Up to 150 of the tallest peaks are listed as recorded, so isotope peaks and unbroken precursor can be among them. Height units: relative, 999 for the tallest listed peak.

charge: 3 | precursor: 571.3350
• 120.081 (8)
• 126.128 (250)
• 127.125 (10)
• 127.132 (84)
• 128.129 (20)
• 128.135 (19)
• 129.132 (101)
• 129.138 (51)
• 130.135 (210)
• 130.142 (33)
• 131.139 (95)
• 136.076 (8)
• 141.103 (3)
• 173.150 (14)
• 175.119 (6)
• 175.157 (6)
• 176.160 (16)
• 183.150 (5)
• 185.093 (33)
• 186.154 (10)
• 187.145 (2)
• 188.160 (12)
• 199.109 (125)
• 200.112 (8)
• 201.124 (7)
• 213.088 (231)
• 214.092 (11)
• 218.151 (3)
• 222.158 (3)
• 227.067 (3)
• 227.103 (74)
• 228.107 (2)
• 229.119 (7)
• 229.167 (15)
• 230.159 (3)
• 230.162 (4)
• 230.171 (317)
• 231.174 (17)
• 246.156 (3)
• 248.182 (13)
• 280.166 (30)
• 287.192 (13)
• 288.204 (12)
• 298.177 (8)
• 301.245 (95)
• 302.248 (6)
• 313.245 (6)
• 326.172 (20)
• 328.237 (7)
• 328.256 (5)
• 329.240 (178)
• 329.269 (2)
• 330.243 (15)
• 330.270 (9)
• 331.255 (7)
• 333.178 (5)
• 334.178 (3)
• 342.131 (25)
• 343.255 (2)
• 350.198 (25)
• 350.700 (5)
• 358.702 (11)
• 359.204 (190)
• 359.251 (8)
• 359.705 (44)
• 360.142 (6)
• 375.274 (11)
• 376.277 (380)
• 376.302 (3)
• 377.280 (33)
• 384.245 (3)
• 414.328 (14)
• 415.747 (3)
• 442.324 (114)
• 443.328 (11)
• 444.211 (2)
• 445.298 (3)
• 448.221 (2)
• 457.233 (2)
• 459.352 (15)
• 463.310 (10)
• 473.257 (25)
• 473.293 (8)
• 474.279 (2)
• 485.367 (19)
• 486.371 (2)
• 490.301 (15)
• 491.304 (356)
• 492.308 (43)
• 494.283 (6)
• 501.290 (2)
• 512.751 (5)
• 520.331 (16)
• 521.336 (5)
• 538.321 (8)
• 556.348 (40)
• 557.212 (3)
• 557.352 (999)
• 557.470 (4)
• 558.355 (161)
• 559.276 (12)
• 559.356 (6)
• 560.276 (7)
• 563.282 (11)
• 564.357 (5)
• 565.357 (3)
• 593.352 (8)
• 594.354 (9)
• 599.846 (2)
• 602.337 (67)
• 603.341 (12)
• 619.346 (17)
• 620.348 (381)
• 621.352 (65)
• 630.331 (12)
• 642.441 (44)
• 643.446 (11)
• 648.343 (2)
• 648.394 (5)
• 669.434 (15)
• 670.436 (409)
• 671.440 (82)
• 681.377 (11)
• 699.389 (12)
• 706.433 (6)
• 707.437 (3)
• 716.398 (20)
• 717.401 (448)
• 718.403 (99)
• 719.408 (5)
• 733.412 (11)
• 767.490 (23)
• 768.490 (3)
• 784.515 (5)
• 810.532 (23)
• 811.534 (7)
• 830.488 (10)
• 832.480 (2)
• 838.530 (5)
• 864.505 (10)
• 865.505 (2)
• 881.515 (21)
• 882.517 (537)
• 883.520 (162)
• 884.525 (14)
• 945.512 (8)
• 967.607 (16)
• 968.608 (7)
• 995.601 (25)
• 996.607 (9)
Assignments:
| m/z | ion |
|---|---|
| 376.277 | y1 |
| 491.304 | y2 |
| 246.156 | y2^2+ |
| 620.348 | y3 |
| 717.401 | y4 |
| 359.204 | y4^2+ |
| 830.488 | y5 |
| 415.747 | y5^2+ |
| 945.512 | y6 |
| 473.257 | y6^2+ |
| 329.240 | b1 |
| 442.324 | b2 |
| 557.352 | b3 |
| 670.436 | b4 |
| 767.490 | b5 |
| 882.517 | b6 |
| 995.601 | b7 |
| 359.251 | y1-17 |
| 473.293 | y2-18 |
| 474.279 | y2-17 |
| 602.337 | y3-18 |
| 699.389 | y4-18 |
| 350.198 | y4-18^2+ |
| 864.505 | b6-18 |
| 301.245 | a1 |
| 414.328 | a2 |
| 642.441 | a4 |
| 967.607 | a7 |
| 185.093 | internal-PD-28 |
| 199.109 | internal-PE-28 |
| 201.124 | internal-LD-28 |
| 213.088 | internal-PD |
| 227.103 | internal-PE |
| 229.119 | internal-LD |
| 326.172 | internal-DLP |
| 342.131 | internal-PED |
| 230.171 | cleaved tag |
| 126.128 | reporter ion |
| 127.125 | reporter ion |
| 127.132 | reporter ion |
| 128.129 | reporter ion |
| 128.135 | reporter ion |
| 129.132 | reporter ion |
| 129.138 | reporter ion |
| 130.135 | reporter ion |
| 130.142 | reporter ion |
| 131.139 | reporter ion |
| 200.112 | internal-PE-28 iso1 |
| 214.092 | internal-PD iso1 |
| 228.107 | internal-PE iso1 |
| 231.174 | cleaved tag iso1 |
| 302.248 | a1 iso1 |
| 330.243 | b1 iso1 |
| 350.700 | y4-18^2+ iso1 |
| 359.705 | y4^2+ iso1 |
| 377.280 | y1 iso1 |
| 443.328 | b2 iso1 |
| 492.308 | y2 iso1 |
| 558.355 | b3 iso1 |
| 559.356 | b3 iso2 |
| 603.341 | y3-18 iso1 |
| 621.352 | y3 iso1 |
| 643.446 | a4 iso1 |
| 671.440 | b4 iso1 |
| 718.403 | y4 iso1 |
| 719.408 | y4 iso2 |
| 768.490 | b5 iso1 |
| 865.505 | b6-18 iso1 |
| 883.520 | b6 iso1 |
| 884.525 | b6 iso2 |
| 968.608 | a7 iso1 |
| 996.607 | b7 iso1 |
Interpretation: [TMT6plex]-VLDLPDLPEDK[TMT6plex]
Estimated confidence: confident
Other possibilities: nothing close
PTMs: a TMT 6/10/11-plex tag on the N-terminus and a TMT 6/10/11-plex tag on K11
Chemical formula: C72[13C]8H132N14[15N]2O24
Mass error: +1.3 ppm
Backbone bonds with an ion: 10 of 10
Source protein: Hypoxia up-regulated protein 1 (HYOU1, Q9Y4L1)
Organism: Homo sapiens
Precursor neutral mass: 1710.983 Da
Cleavage: one end was not made by the enzyme
Residues whose order the peaks leave open: none

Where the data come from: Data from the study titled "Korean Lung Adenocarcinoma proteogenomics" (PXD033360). The origin of the sample is Homo sapiens. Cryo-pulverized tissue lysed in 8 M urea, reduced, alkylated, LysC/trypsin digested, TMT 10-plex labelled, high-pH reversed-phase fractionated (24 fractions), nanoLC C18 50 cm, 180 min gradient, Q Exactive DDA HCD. Conditions of this sample: material: lung tissue; clinical group: never-smoker lung adenocarcinoma without EGFR or ALK alteration; extract: tryptic peptides, high-pH reversed-phase fraction, global proteome; fraction: 12. For digestion, trypsin was used. MS/MS on Q Exactive, fragmentation by HCD.